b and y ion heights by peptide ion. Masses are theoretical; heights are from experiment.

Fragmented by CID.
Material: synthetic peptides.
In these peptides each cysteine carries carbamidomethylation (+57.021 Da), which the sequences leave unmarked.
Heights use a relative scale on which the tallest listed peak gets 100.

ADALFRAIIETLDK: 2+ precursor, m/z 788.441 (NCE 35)
- 258.108 1% b3
- 262.140 7% y2
- 371.193 1% b4
- 373.203 1% b7++
- 375.224 6% y3
- 429.745 1% b8++
- 451.763 1% y8++
- 476.271 16% y4
- 486.287 1% b9++
- 518.261 1% b5
- 529.814 1% y9++
- 550.809 2% b10++
- 601.332 1% b11++
- 603.348 2% y10++
- 605.314 10% y5
- 659.890 2% y11++
- 674.362 6% b6
- 695.409 100% y12++
- 715.388 1% b13++
- 718.398 10% y6
- 745.399 4% b7
- 752.922 2% y13++
- 831.482 4% y7
- 858.483 19% b8
- 902.519 6% y8
- 971.567 24% b9
- 1058.620 2% y9
- 1100.610 28% b10
- 1201.658 9% b11
- 1205.689 3% y10
- 1314.742 15% b12
- 1318.773 1% y11
- 1389.810 1% y12
- 1429.769 20% b13

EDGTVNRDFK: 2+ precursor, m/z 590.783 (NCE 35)
- 245.077 1% b2
- 294.181 61% y2
- 302.098 1% b3
- 340.180 1% y5++
- 389.714 1% y6++
- 403.146 1% b4
- 409.208 1% y3
- 440.238 1% y7++
- 468.749 70% y8++
- 502.214 1% b5
- 517.731 1% b9++
- 526.262 11% y9++
- 565.309 2% y4
- 616.257 1% b6
- 679.352 6% y5
- 772.358 2% b7
- 778.421 4% y6
- 879.468 1% y7
- 887.385 100% b8
- 936.490 1% y8
- 1034.454 9% b9
- 1051.517 1% y9

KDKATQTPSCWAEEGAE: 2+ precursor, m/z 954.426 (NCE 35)
- 276.119 1% y3
- 372.224 4% b3
- 405.162 5% y4
- 443.261 3% b4
- 479.254 1% b9++
- 534.204 6% y5
- 544.309 5% b5
- 559.269 1% b10++
- 605.241 6% y6
- 652.309 2% b11++
- 672.367 23% b6
- 687.827 3% b12++
- 752.348 18% b13++
- 773.415 83% b7
- 791.321 10% y7
- 816.870 55% b14++
- 845.380 18% b15++
- 870.468 7% b8
- 880.899 100% b16++
- 890.378 26% y16++
- 951.351 1% y8
- 957.500 1% b9
- 1038.383 3% y9
- 1117.531 17% b10
- 1135.436 68% y10
- 1236.484 30% y11
- 1303.610 19% b11
- 1364.542 4% y12
- 1374.647 22% b12
- 1465.590 6% y13
- 1503.690 18% b13
- 1536.627 4% y14
- 1632.732 2% b14
- 1664.722 8% y15
- 1689.754 1% b15
- 1760.791 1% b16
- 1779.749 3% y16

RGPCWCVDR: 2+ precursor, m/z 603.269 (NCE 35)
- 175.119 13% y1
- 214.130 1% b2
- 236.110 1% b4++
- 275.126 1% y4++
- 290.146 2% y2
- 311.183 1% b3
- 329.150 2% b5++
- 368.166 1% y5++
- 389.214 3% y3
- 409.165 4% b6++
- 448.181 1% y6++
- 471.213 6% b4
- 496.707 5% y7++
- 516.213 1% b8++
- 525.218 2% y8++
- 549.245 8% y4
- 657.293 9% b5
- 735.324 4% y5
- 817.323 10% b6
- 895.355 1% y6
- 916.392 12% b7
- 992.408 9% y7
- 1031.419 100% b8
- 1049.429 26% y8

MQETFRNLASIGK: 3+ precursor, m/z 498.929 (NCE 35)
- 147.113 1% y1
- 159.113 1% y3++
- 202.629 1% y4++
- 204.134 1% y2
- 238.147 1% y5++
- 260.106 10% b2
- 317.218 1% y3
- 351.711 1% y7++
- 389.149 3% b3
- 397.187 2% b6++
- 404.250 3% y4
- 429.761 1% y8++
- 454.208 2% b7++
- 475.287 6% y5
- 490.197 8% b4
- 503.296 1% y9++
- 510.750 2% b8++
- 546.269 1% b9++
- 553.819 10% y10++
- 588.372 1% y6
- 589.785 1% b10++
- 618.341 100% y11++
- 637.265 1% b5
- 646.327 1% b11++
- 674.838 5% b12++
- 682.370 47% y12++
- 702.414 2% y7
- 793.366 1% b6
- 858.516 1% y8
- 907.409 1% b7
- 1005.584 1% y9
- 1020.493 1% b8
- 1091.530 1% b9
- 1106.632 1% y10
- 1178.562 1% b10
- 1235.674 1% y11

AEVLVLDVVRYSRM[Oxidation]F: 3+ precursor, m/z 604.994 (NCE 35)
- 166.086 1% y1
- 201.087 9% b2
- 235.115 1% y3++
- 300.155 11% b3
- 313.122 1% y2
- 360.163 1% y5++
- 413.239 7% b4
- 438.213 3% y6++
- 469.223 1% y3
- 487.747 3% y7++
- 512.308 8% b5
- 537.282 3% y8++
- 547.832 8% b10++
- 556.255 1% y4
- 594.795 9% y9++
- 625.392 3% b6
- 629.364 1% b11++
- 651.337 22% y10++
- 672.880 1% b12++
- 700.871 57% y11++
- 719.318 4% y5
- 740.419 1% b7
- 750.930 1% b13++
- 757.413 73% y12++
- 806.948 100% y13++
- 824.448 2% b14++
- 839.487 1% b8
- 871.469 1% y14++
- 938.556 1% b9
- 974.488 1% y7
- 1073.556 1% y8
- 1094.657 1% b10

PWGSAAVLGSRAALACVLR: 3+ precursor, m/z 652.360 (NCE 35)
- 194.139 1% y3++
- 274.155 1% y4++
- 284.139 5% b2
- 288.203 1% y2
- 341.161 1% b3
- 366.215 1% y6++
- 387.271 1% y3
- 428.193 1% b4
- 437.252 1% y8++
- 499.230 1% b5
- 515.303 1% y9++
- 541.791 2% b11++
- 547.302 1% y4
- 558.819 1% y10++
- 570.267 2% b6
- 577.309 1% b12++
- 587.330 5% y11++
- 612.828 2% b13++
- 618.339 2% y5
- 643.872 6% y12++
- 669.336 1% b7
- 669.370 1% b14++
- 693.406 3% y13++
- 704.888 1% b15++
- 728.924 9% y14++
- 731.423 1% y6
- 764.443 8% y15++
- 782.420 1% b8
- 784.904 1% b16++
- 802.460 1% y7
- 807.959 8% y16++
- 834.438 1% b17++
- 836.470 100% y17++
- 839.441 1% b9
- 873.497 2% y8
- 926.473 1% b10
- 929.509 29% y18++
- 1029.599 1% y9
- 1082.574 1% b11
- 1116.631 1% y10
- 1153.611 1% b12
- 1224.648 1% b13
- 1286.736 1% y12
- 1337.732 1% b14
- 1385.805 1% y13
- 1408.770 1% b15
- 1456.842 1% y14
- 1568.800 1% b16

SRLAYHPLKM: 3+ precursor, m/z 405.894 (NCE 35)
- 150.058 12% y1
- 179.116 1% b3++
- 196.122 1% y3++
- 244.140 3% b2
- 244.649 25% y4++
- 278.153 16% y2
- 296.166 2% b5++
- 313.178 11% y5++
- 357.224 12% b3
- 364.696 100% b6++
- 391.237 17% y3
- 413.222 8% b7++
- 428.262 6% b4
- 430.228 1% y7++
- 469.764 39% b8++
- 486.770 6% y8++
- 488.290 88% y4
- 533.811 56% b9++
- 591.325 41% b5
- 625.349 2% y5
- 728.384 23% b6
- 825.437 1% b7
- 938.521 1% b8

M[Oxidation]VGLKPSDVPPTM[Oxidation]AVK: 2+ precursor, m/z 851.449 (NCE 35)
- 247.111 3% b2
- 304.133 17% b3
- 317.218 2% y3
- 417.217 20% b4
- 464.254 4% y4
- 472.250 2% b9++
- 487.255 2% y9++
- 545.312 12% b5
- 565.301 3% y5
- 569.302 3% b11++
- 579.297 3% y11++
- 619.826 3% b12++
- 642.364 5% b6
- 643.345 15% y12++
- 662.354 6% y6
- 693.344 10% b13++
- 728.397 19% y14++
- 728.862 19% b14++
- 729.396 9% b7
- 759.407 58% y7
- 777.932 25% y15++
- 778.397 25% b15++
- 844.423 13% b8
- 858.475 19% y8
- 943.492 43% b9
- 973.502 9% y9
- 1040.544 5% b10
- 1060.534 9% y10
- 1137.597 4% b11
- 1157.587 100% y11
- 1238.645 2% b12
- 1285.682 9% y12
- 1385.680 3% b13
- 1398.766 2% y13
- 1455.788 4% y14
- 1456.717 1% b14
- 1554.856 2% y15
- 1555.786 5% b15

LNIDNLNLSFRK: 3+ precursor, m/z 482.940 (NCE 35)
- 147.113 1% y1
- 152.111 1% y2++
- 225.645 1% y3++
- 228.134 24% b2
- 269.161 1% y4++
- 303.214 1% y2
- 325.703 1% y5++
- 341.218 4% b3
- 382.724 3% y6++
- 450.282 2% y3
- 456.245 2% b4
- 537.314 3% y4
- 570.288 1% b5
- 610.343 100% y10++
- 650.398 5% y5
- 650.854 5% b11++
- 667.365 56% y11++
- 683.372 1% b6
- 764.441 1% y6
- 797.415 1% b7
- 877.525 1% y7
- 910.499 1% b8
- 991.568 1% y8
- 997.531 1% b9
- 1106.595 1% y9

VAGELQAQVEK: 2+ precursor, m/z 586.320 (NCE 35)
- 171.113 6% b2
- 228.134 7% b3
- 276.155 16% y2
- 357.177 30% b4
- 375.224 33% y3
- 408.235 7% y7++
- 470.261 27% b5
- 472.756 6% y8++
- 501.267 42% y9++
- 503.282 38% y4
- 536.785 42% y10++
- 574.320 73% y5
- 598.320 15% b6
- 669.357 21% b7
- 702.378 80% y6
- 797.415 23% b8
- 815.462 90% y7
- 896.484 28% b9
- 944.505 12% y8
- 1001.526 100% y9
- 1025.526 27% b10
- 1072.563 7% y10

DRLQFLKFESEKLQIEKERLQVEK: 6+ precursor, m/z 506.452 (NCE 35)
- 147.113 2% y1
- 188.116 1% y3++
- 193.113 1% b3++
- 252.145 1% y4++
- 257.143 3% b4++
- 258.161 6% y6+++
- 272.135 12% b2
- 276.155 4% y2
- 301.175 1% y7+++
- 301.180 1% b7+++
- 308.687 5% y5++
- 330.677 2% b5++
- 350.203 1% b8+++
- 375.224 5% y3
- 385.219 15% b3
- 387.219 9% b6++
- 393.217 2% b9+++
- 422.228 1% b10+++
- 451.259 18% y7++
- 451.266 18% b7++
- 465.242 100% b11+++
- 504.963 1% y12+++
- 513.278 31% b4
- 515.306 31% y8++
- 524.801 10% b8++
- 545.635 11% b13+++
- 547.661 58% y13+++
- 579.828 20% y9++
- 588.321 15% b14+++
- 589.322 22% b9++
- 616.366 10% y5
- 636.370 29% y10++
- 660.346 34% b5
- 662.700 23% y16+++
- 669.030 9% b16+++
- 697.359 9% b11++
- 700.399 19% y11++
- 754.422 24% y18+++
- 754.742 24% b18+++
- 756.941 19% y12++
- 761.407 9% b12++
- 772.468 3% y6
- 773.430 33% b6
- 806.776 2% b19+++
- 817.949 13% b13++
- 820.988 3% y13++
- 841.139 1% y20+++
- 844.471 2% b20+++
- 881.978 7% b14++
- 883.825 9% y21+++
- 885.510 3% y14++
- 901.510 7% y7
- 901.525 7% b7
- 920.180 2% b22+++
- 921.520 1% y22+++
- 929.026 7% y15++
- 938.520 1% b15++
- 963.194 1% b23+++
- 973.554 1% y23+++
- 993.547 5% y16++
- 1003.041 1% b16++
- 1029.605 1% y8
- 1048.594 1% b8
- 1067.081 1% y17++
- 1067.089 1% b17++
- 1131.129 1% y18++
- 1131.610 1% b18++
- 1158.648 1% y9
- 1177.636 1% b9
- 1187.671 1% y19++
- 1261.205 1% y20++
- 1264.668 1% b10
- 1266.203 1% b20++
- 1271.732 1% y10
- 1379.766 1% b22++
- 1393.711 1% b11
- 1399.790 1% y11

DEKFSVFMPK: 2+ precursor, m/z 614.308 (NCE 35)
- 244.166 26% y2
- 245.077 4% b2
- 304.140 1% b5++
- 311.175 1% y5++
- 353.674 1% b6++
- 354.691 1% y6++
- 373.172 7% b3
- 375.206 10% y3
- 427.208 1% b7++
- 428.225 2% y7++
- 492.273 73% y8++
- 492.728 73% b8++
- 520.240 23% b4
- 522.274 16% y4
- 541.255 6% b9++
- 556.794 100% y9++
- 607.272 4% b5
- 621.343 5% y5
- 706.341 5% b6
- 708.375 57% y6
- 853.409 7% b7
- 855.443 93% y7
- 983.538 11% y8
- 984.450 27% b8
- 1081.502 3% b9
- 1112.581 1% y9

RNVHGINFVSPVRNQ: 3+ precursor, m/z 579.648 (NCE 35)
- 209.114 1% y3++
- 254.143 4% b4++
- 261.119 1% y2
- 271.151 2% b2
- 282.654 8% b5++
- 307.174 5% y5++
- 339.196 8% b6++
- 350.690 5% y6++
- 370.220 5% b3
- 396.217 46% b7++
- 400.225 2% y7++
- 417.220 3% y3
- 469.751 89% b8++
- 507.279 19% b4
- 516.289 6% y4
- 519.286 65% b9++
- 530.780 11% y9++
- 562.802 47% b10++
- 564.300 17% b5
- 587.322 1% y10++
- 611.328 1% b11++
- 613.342 44% y5
- 660.862 4% b12++
- 677.384 11% b6
- 684.363 7% y12++
- 700.374 100% y6
- 733.897 1% y13++
- 738.913 5% b13++
- 790.918 1% y14++
- 791.427 4% b7
- 795.934 18% b14++
- 799.442 27% y7
- 938.495 3% b8
- 946.510 7% y8
- 1037.564 3% b9
- 1060.553 7% y9
- 1124.596 1% b10
- 1173.637 1% y10
- 1230.659 1% y11